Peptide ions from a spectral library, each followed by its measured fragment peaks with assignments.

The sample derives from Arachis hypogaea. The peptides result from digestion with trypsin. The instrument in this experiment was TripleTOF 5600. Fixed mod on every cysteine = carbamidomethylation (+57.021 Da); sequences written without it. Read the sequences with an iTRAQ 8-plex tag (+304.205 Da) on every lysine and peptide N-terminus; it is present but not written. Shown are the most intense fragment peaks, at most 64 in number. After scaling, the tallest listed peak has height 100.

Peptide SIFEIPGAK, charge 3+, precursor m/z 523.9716
102.055 [6] = imm(E);
110.070 [4];
127.086 [8] = internal-PG-CO;
129.100 [5];
130.067 [5];
136.076 [14];
139.087 [6];
141.095 [10];
143.102 [20];
145.100 [8];
145.108 [12];
147.108 [10];
149.117 [5];
155.081 [24] = internal-PG;
159.092 [7];
163.112 [4];
173.126 [4];
201.182 [45];
203.183 [17];
205.191 [12];
215.119 [4];
219.188 [24];
219.202 [10];
221.195 [7];
223.197 [6];
226.116 [11] = internal-PGA;
259.093 [9];
259.146 [8];
277.114 [8] = internal-FE;
290.156 [4];
305.203 [7];
305.209 [6] = whole tag;
305.215 [11];
323.212 [4];
329.166 [5];
362.220 [4];
364.253 [8] = a_1;
374.232 [42];
392.239 [66] = b_1;
392.255 [21];
418.290 [8];
419.267 [5];
420.231 [6];
451.315 [51] = y_1;
459.322 [6];
477.333 [30] = a_2;
487.314 [29] = b_2-H2O;
505.323 [62] = b_2;
522.346 [22] = y_2;
579.370 [50] = y_3;
579.393 [19];
624.381 [15];
624.405 [15] = a_3;
652.392 [53] = b_3;
653.409 [6];
676.391 [5];
676.424 [29];
676.427 [60] = y_4;
677.449 [6];
753.411 [8];
753.442 [15];
781.429 [100] = b_4;
781.461 [23];
894.515 [10] = b_5
Est. probability: 99%